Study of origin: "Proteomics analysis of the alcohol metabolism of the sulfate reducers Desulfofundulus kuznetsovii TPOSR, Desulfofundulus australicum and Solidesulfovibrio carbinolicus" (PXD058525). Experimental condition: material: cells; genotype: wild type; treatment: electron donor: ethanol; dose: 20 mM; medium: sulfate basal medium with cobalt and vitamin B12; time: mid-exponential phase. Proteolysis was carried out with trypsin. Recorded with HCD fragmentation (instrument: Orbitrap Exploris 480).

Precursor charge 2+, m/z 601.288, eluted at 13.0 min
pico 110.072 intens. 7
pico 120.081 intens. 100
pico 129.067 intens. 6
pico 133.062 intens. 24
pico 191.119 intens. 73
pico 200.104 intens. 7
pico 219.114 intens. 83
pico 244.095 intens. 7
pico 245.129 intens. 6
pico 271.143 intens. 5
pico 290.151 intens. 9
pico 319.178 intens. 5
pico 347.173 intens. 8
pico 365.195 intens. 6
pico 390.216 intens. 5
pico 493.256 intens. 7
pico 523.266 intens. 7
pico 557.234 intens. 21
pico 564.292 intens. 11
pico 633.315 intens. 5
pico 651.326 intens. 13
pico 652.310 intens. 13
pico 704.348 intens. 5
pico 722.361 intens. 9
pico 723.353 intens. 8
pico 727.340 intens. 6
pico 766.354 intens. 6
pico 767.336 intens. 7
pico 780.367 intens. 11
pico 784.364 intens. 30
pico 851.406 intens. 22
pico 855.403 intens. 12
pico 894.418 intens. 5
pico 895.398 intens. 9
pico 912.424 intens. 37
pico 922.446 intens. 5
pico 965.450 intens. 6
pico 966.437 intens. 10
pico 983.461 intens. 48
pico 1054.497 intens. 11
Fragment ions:
133.062,y1
557.234,y5
727.340,y7
784.364,y8
855.403,y9
912.424,y10
983.461,y11
1054.497,y12
219.114,b2
290.151,b3
347.173,b4
244.095,y2-H2O
652.310,y6-H2O
766.354,y8-H2O
767.336,y8-NH3
894.418,y10-H2O
895.398,y10-NH3
965.450,y11-H2O
966.437,y11-NH3
191.119,a2
319.178,a4
129.067,int(AG)
200.104,int(AAG)
271.143,int(AAGA)
365.195,int(GGLH)
110.072,imm. H
120.081,imm. F
Candidate: FAAGAGGLHSAEN, probability 99%
Mods: none; Chemical formula: C51H76N16O18; Backbone bonds with an ion: 8 of 12; Stretches of unproven order: G7-L8, H9-E12